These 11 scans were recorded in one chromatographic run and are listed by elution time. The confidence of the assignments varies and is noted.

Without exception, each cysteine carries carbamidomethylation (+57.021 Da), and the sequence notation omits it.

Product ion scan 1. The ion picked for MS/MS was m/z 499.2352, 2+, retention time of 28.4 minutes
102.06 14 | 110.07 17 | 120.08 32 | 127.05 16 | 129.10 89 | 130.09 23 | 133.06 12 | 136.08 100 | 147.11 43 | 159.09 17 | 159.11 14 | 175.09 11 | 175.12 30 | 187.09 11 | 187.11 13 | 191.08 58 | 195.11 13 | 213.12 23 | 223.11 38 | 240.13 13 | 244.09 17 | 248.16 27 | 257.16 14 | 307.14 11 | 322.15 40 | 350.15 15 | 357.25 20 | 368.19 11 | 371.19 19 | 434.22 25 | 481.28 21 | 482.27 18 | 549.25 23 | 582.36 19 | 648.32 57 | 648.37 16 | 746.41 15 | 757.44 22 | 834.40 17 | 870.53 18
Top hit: YWVDGETK (very strong, 99%)
Elemental formula: C46H64N10O15 | Explained intensity: 48% | Cleavages seen: 6 of 7 | Protein: Katanin p80 WD40 repeat-containing subunit B1 (LOC116297403, A0A6P8HYM9) | Position in protein: 539-546 | Neutral mass: 996.456 Da
Peak assignments:
102.06,imm. E
129.10,y1-H2O
130.09,y1-NH3
136.08,imm. Y
147.11,y1
159.09,imm. W
248.16,y2
322.15,a2
350.15,b2
434.22,y4
549.25,y5
648.32,y6
834.40,y7

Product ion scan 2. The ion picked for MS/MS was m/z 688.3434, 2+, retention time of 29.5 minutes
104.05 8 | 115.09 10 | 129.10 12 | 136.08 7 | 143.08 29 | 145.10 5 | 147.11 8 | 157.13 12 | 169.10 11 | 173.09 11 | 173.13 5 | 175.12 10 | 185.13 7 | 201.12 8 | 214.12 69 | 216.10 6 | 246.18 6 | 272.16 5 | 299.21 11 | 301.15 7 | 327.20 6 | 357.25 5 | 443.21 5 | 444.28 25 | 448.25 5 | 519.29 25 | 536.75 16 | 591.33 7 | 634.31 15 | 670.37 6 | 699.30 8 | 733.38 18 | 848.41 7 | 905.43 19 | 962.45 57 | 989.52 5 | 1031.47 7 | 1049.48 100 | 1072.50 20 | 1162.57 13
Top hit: AAALSGGDVDASVSR (very strong, 99%)
Elemental formula: C55H94N18O23 | Explained intensity: 71% | Cleavages seen: 11 of 14 | Protein: Metalloendopeptidase (LOC116306207, A0A6P8J3F8) | Position in protein: 40-54 | Neutral mass: 1374.672 Da
Peak assignments:
115.09,a2
143.08,b2
157.13,internal AL-CO
173.13,internal LS-CO
175.12,y1
185.13,internal AL
201.12,internal LS
214.12,b3
272.16,internal ALS
299.21,a4
327.20,b4
448.25,y4
519.29,y5
634.31,y6
733.38,y7
848.41,y8
905.43,y9
962.45,y10
1031.47,y11-H2O
1049.48,y11
1162.57,y12

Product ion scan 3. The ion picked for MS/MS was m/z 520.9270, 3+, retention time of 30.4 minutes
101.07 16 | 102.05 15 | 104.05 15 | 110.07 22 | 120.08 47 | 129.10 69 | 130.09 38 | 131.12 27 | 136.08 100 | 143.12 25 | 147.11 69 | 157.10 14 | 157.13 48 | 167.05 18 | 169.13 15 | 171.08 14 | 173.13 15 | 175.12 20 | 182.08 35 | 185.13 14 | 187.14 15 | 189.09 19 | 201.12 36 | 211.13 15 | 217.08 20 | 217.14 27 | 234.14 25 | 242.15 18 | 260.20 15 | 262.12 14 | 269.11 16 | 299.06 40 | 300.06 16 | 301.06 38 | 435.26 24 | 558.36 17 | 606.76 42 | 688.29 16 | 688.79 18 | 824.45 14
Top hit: LQATSDDAQHFISK (weak, 60%)
Neutral mass: 1559.759 Da
Peak assignments:
101.07,imm. Q
110.07,imm. H
120.08,imm. F
129.10,y1-H2O
130.09,y1-NH3
147.11,y1
234.14,y2
242.15,b2

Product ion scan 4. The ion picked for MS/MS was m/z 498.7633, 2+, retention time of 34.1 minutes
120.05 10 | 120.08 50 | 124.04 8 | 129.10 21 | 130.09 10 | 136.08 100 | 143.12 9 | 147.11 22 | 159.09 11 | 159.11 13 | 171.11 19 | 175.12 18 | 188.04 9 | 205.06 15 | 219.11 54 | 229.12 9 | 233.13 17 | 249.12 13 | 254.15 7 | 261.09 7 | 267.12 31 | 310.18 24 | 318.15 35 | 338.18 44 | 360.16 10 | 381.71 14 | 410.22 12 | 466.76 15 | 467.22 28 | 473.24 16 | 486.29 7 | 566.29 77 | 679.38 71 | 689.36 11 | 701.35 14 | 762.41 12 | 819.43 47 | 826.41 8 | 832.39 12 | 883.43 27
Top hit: LGM[Oxidation]IVEYR (very strong, 99%)
Elemental formula: C44H73N11O13S | Explained intensity: 58% | Cleavages seen: 7 of 7 | Protein: 14-3-3-like protein (LOC116304787, A0A6P8IWK4) | Position in protein: 80-87 | Neutral mass: 995.512 Da
Peak assignments:
136.08,imm. Y
143.12,a2
171.11,b2
175.12,y1
205.06,internal GM[Oxidation]
229.12,internal VE
254.15,b3-CH4SO
318.15,b3
338.18,y2
466.76,precursor-CH4SO++
467.22,y3
566.29,y4
679.38,y5
762.41,y6-CH4SO
819.43,y7-CH4SO
826.41,y6
883.43,y7

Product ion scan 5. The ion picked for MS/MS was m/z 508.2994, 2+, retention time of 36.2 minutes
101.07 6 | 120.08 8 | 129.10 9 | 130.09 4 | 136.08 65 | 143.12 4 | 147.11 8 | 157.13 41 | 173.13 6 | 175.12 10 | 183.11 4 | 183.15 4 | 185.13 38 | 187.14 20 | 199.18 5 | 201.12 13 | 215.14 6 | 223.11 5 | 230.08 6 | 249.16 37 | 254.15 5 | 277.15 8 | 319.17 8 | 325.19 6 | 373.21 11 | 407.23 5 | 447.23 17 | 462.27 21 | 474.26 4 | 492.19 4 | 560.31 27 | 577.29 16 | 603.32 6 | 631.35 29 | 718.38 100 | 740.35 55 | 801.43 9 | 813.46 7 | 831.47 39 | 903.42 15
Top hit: ALISAIQSGR (very strong, 99%)
Elemental formula: C43H78N14O14 | Explained intensity: 51% | Cleavages seen: 7 of 9 | Protein: Uncharacterized protein LOC116288640 (LOC116288640, A0A6P8H764) | Position in protein: 291-300 | Neutral mass: 1014.584 Da
Peak assignments:
101.07,imm. Q
157.13,a2
173.13,internal IS-CO
175.12,y1
183.11,internal IS-H2O
185.13,b2
201.12,internal IS
319.17,y3
407.23,y8-H2O++
447.23,y4
560.31,y5
631.35,y6
718.38,y7
813.46,y8-H2O
831.47,y8
Probable co-eluting peptide: LYYDSLSR, 2+, precursor 508.76. Ions: b2 277.15, y4 462.27, y5 577.29, y6 740.35, y7 903.42

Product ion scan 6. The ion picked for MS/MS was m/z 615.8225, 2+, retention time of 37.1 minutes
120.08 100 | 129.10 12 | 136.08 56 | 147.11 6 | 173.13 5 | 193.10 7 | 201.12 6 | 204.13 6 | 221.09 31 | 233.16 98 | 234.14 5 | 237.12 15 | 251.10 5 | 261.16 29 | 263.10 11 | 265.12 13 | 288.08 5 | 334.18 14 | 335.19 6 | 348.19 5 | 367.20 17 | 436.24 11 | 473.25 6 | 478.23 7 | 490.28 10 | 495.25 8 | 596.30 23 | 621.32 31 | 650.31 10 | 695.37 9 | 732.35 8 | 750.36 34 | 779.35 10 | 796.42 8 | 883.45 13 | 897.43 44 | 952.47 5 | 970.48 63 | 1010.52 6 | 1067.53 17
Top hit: FLSSTVTQYGK (very strong, 99%)
Elemental formula: C56H87N13O18 | Explained intensity: 61% | Cleavages seen: 9 of 10 | Protein: Apoptosis inhibitor 5-like (LOC116306819, A0A6P8J5X7) | Position in protein: 156-166 | Neutral mass: 1229.630 Da
Peak assignments:
120.08,imm. F
129.10,y1-H2O
136.08,imm. Y
147.11,y1
173.13,internal LS-CO
201.12,internal LS
204.13,y2
233.16,a2
261.16,b2
348.19,b3
367.20,y3
478.23,y4-NH3
495.25,y4
596.30,y5
695.37,y6
796.42,y7
883.45,y8
952.47,y9-H2O
970.48,y9
Probable co-eluting peptide: YGLFEGQTTSK, 2+, precursor 615.81. Ions: b2 221.09, y2 234.14, b3 334.18, y3 335.19, y4 436.24, y6 621.32, y7 750.36, y8 897.43, y9 1010.52, y10 1067.53

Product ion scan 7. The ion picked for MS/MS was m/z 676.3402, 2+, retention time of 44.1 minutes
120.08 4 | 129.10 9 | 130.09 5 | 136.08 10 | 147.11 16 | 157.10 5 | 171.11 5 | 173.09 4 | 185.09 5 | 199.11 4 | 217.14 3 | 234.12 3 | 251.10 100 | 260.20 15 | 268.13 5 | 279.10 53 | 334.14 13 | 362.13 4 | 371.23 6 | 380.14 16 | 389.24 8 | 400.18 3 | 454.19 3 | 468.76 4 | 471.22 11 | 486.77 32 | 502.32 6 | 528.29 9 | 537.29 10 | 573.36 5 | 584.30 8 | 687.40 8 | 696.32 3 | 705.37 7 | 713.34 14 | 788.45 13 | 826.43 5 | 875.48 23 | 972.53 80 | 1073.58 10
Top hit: DYTPSTNAIEIK (very strong, 99%)
Elemental formula: C59H94N14O22 | Explained intensity: 87% | Cleavages seen: 10 of 11 | Protein: Staphylococcal nuclease domain-containing protein 1 (LOC116289914, A0A6P8HJE2) | Position in protein: 316-327 | Neutral mass: 1350.666 Da
Peak assignments:
129.10,y1-H2O
130.09,y1-NH3
136.08,imm. Y
147.11,y1
157.10,internal PS-CO
171.11,internal TP-CO
185.09,internal PS
199.11,internal TP
251.10,a2
260.20,y2
279.10,b2
362.13,b3-H2O
371.23,y3-H2O
380.14,b3
389.24,y3
400.18,internal PSTN
471.22,internal PSTNA
486.77,y9++
502.32,y4
528.29,y10-H2O++
537.29,y10++
573.36,y5
584.30,internal PSTNAI
687.40,y6
788.45,y7
875.48,y8
972.53,y9
1073.58,y10

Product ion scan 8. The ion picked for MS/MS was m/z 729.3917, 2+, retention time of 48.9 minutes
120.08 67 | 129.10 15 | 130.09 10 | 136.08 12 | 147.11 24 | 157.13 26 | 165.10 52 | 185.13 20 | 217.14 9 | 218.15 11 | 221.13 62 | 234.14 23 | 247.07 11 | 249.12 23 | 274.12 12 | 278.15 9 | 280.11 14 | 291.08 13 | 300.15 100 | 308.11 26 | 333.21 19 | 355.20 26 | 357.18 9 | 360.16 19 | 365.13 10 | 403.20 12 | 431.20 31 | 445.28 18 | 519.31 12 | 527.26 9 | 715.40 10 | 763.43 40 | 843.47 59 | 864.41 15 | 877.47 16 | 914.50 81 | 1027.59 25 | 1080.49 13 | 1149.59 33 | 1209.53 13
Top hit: ALDMIAGANGVQVAK (very strong, 99%)
Elemental formula: C62H108N18O20S | Explained intensity: 47% | Cleavages seen: 9 of 14 | Protein: Uncharacterized protein LOC116298229 (LOC116298229, A0A6P8I3P0) | Position in protein: 35-49 | Neutral mass: 1456.769 Da
Peak assignments:
129.10,y1-H2O
130.09,y1-NH3
147.11,y1
157.13,a2
185.13,b2
218.15,y2
247.07,internal DM
300.15,b3
360.16,internal LDM
403.20,a4
431.20,b4
445.28,y4
715.40,y7
843.47,y9
914.50,y10
1027.59,y11
Probable co-eluting peptide: FCGSQNPFSVVSK, 2+, precursor 728.85. Ions: y2 234.14, b2 308.11, y3 333.21, b3 365.13, y5 519.31, y7 763.43, y8 877.47, y11 1149.59

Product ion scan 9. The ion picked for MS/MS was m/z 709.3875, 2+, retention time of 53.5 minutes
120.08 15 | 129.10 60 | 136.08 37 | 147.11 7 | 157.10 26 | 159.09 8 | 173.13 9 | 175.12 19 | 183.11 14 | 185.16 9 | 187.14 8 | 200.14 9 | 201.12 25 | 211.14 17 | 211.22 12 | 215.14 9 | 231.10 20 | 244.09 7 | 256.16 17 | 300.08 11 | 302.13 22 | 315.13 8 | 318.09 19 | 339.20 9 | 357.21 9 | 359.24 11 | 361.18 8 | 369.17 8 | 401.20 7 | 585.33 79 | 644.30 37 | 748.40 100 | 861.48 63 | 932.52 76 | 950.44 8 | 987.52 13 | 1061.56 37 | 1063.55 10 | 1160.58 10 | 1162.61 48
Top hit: GVVTEAIYPEAIR (very strong, 99%)
Elemental formula: C64H104N16O20 | Explained intensity: 75% | Cleavages seen: 9 of 12 | Protein: Serine/threonine protein phosphatase 2A regulatory subunit (LOC116300572, A0A6P8I9N9) | Position in protein: 138-150 | Neutral mass: 1416.760 Da
Peak assignments:
129.10,a2
136.08,imm. Y
157.10,b2
173.13,internal VT-CO
175.12,y1
183.11,internal VT-H2O
201.12,internal VT
231.10,internal TE
256.16,b3
302.13,internal TEA
339.20,b4-H2O
357.21,b4
359.24,y3
401.20,internal VTEA
585.33,y5
748.40,y6
861.48,y7
932.52,y8
1061.56,y9
1162.61,y10

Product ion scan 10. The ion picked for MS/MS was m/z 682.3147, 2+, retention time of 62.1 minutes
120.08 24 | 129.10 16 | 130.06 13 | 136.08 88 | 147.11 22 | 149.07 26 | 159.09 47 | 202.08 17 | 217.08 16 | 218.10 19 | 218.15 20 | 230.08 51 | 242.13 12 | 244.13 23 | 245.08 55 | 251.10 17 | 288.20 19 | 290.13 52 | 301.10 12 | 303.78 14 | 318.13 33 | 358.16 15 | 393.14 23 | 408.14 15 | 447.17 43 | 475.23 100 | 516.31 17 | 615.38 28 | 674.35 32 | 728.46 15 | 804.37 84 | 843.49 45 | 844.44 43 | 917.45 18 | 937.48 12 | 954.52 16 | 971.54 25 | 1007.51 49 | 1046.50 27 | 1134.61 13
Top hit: WMELPTMPCAK (very strong, 99%)
Elemental formula: C60H94N14O16S3 | Explained intensity: 38% | Cleavages seen: 6 of 10 | Protein: Kelch domain-containing protein 8A-like isoform X1 (LOC116306075, A0A6P8IXW4) | Position in protein: 245-255 | Neutral mass: 1362.615 Da
Peak assignments:
129.10,y1-H2O
147.11,y1
159.09,imm. W
218.15,y2
290.13,a2
318.13,b2
447.17,b3
475.23,y4
804.37,y7
917.45,y8
1046.50,y9
Probable co-eluting peptide: NDYQDIVNAIAK, 2+, precursor 682.35. Ions: b2 230.08, b3 393.14, y5 516.31, y6 615.38, y7 728.46, y8 843.49, y9 971.54, y10 1134.61

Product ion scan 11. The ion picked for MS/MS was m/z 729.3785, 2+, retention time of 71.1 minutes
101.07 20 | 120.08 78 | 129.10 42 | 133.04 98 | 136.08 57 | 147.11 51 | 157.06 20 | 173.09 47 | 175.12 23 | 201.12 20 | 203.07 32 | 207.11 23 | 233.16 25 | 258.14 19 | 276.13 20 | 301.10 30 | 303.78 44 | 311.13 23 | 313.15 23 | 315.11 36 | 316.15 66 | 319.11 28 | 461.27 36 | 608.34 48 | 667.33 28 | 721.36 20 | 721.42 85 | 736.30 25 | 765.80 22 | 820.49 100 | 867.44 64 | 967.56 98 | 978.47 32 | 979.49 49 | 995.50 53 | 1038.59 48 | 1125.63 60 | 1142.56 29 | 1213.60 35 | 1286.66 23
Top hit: ATCSAFVIFNSLK (very strong, 99%)
Elemental formula: C66H104N16O19S | Explained intensity: 54% | Cleavages seen: 9 of 12 | Protein: CSC1-like protein ERD4 (LOC116293718, A0A6P8HWT3) | Position in protein: 298-310 | Neutral mass: 1456.742 Da
Peak assignments:
120.08,imm. F
129.10,y1-H2O
133.04,imm. C(cam)
147.11,y1
173.09,b2
201.12,internal SL
301.10,internal CSA-H2O
315.11,b3-H2O
319.11,internal CSA
461.27,y4
608.34,y5
721.42,y6
820.49,y7
967.56,y8
1038.59,y9
1125.63,y10
Probable co-eluting peptide: SDLFQTVDLYEK, 2+, precursor 729.36. Ions: b2 203.07, b3 316.15, y5 667.33, y7 867.44, y8 995.50, y9 1142.56

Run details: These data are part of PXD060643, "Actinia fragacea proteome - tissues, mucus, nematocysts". The sample derives from Actinia fragacea. Experimental condition: material: nematocysts; extract: SDT buffer protein extract, trypsin digest. Digestion: trypsin. The peptides were measured on Q Exactive HF.